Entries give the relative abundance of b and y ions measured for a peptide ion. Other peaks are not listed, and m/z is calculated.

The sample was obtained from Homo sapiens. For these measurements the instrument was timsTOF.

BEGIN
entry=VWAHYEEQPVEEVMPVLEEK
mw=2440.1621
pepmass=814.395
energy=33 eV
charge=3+
| Peak | m/z (Th) | INTENSITY (%) | ion |
| ----- | ----- | ----- | ----- |
| 1 | 276.155 | 15 | y2 |
| 2 | 357.705 | 43 | y6++ |
| 3 | 405.198 | 33 | y3 |
| 4 | 472.760 | 29 | y8++ |
| 5 | 518.282 | 7 | y4 |
| 6 | 522.233 | 44 | b8++ |
| 7 | 537.281 | 23 | y9++ |
| 8 | 570.759 | 63 | b9++ |
| 9 | 601.802 | 15 | y10++ |
| 10 | 617.350 | 39 | y5 |
| 11 | 620.293 | 24 | b10++ |
| 12 | 651.336 | 9 | y11++ |
| 13 | 657.314 | 8 | b5 |
| 14 | 684.815 | 35 | b11++ |
| 15 | 699.863 | 43 | y12++ |
| 16 | 714.403 | 100 | y6 |
| 17 | 749.336 | 31 | b12++ |
| 18 | 763.892 | 19 | y13++ |
| 19 | 786.357 | 14 | b6 |
| 20 | 798.870 | 38 | b13++ |
| 21 | 845.444 | 62 | y7 |
| 22 | 864.390 | 50 | b14++ |
| 23 | 915.400 | 18 | b7 |
| 24 | 944.512 | 28 | y8 |
| 25 | 962.451 | 23 | b16++ |
| 26 | 1043.458 | 47 | b8 |
| 27 | 1073.555 | 38 | y9 |
| 28 | 1083.514 | 12 | b18++ |
| 29 | 1202.597 | 18 | y10 |
| 30 | 1239.579 | 19 | b10 |
| 31 | 1301.666 | 22 | y11 |
| 32 | 1368.622 | 20 | b11 |
| 33 | 1398.719 | 22 | y12 |
| 34 | 1497.664 | 13 | b12 |
END

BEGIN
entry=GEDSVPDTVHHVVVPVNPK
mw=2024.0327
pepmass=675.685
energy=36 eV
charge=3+
| Peak | m/z (Th) | INTENSITY (%) | ion |
| ----- | ----- | ----- | ----- |
| 1 | 244.166 | 67 | y2 |
| 2 | 302.098 | 77 | b3 |
| 3 | 358.208 | 36 | y3 |
| 4 | 389.130 | 52 | b4 |
| 5 | 488.199 | 100 | b5 |
| 6 | 494.801 | 62 | y9++ |
| 7 | 554.330 | 58 | y5 |
| 8 | 563.330 | 69 | y10++ |
| 9 | 585.251 | 26 | b6 |
| 10 | 612.864 | 48 | y11++ |
| 11 | 637.294 | 57 | b12++ |
| 12 | 653.398 | 43 | y6 |
| 13 | 663.388 | 38 | y12++ |
| 14 | 700.278 | 32 | b7 |
| 15 | 720.902 | 23 | y13++ |
| 16 | 736.362 | 38 | b14++ |
| 17 | 752.466 | 68 | y7 |
| 18 | 769.428 | 45 | y14++ |
| 19 | 818.962 | 51 | y15++ |
| 20 | 851.535 | 38 | y8 |
| 21 | 862.478 | 59 | y16++ |
| 22 | 919.992 | 53 | y17++ |
| 23 | 984.513 | 43 | y18++ |
| 24 | 988.594 | 58 | y9 |
| 25 | 1125.653 | 44 | y10 |
END

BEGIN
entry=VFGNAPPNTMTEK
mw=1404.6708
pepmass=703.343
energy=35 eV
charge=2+
| Peak | m/z (Th) | INTENSITY (%) | ion |
| ----- | ----- | ----- | ----- |
| 1 | 247.144 | 100 | b2 |
| 2 | 304.166 | 65 | b3 |
| 3 | 377.203 | 50 | y3 |
| 4 | 418.208 | 28 | b4 |
| 5 | 489.246 | 59 | b5 |
| 6 | 586.298 | 50 | b6 |
| 7 | 723.334 | 24 | y6 |
| 8 | 797.394 | 56 | b8 |
| 9 | 820.387 | 70 | y7 |
| 10 | 917.440 | 25 | y8 |
| 11 | 988.477 | 20 | y9 |
| 12 | 1029.482 | 33 | b10 |
| 13 | 1159.541 | 34 | y11 |
| 14 | 1306.610 | 27 | y12 |
END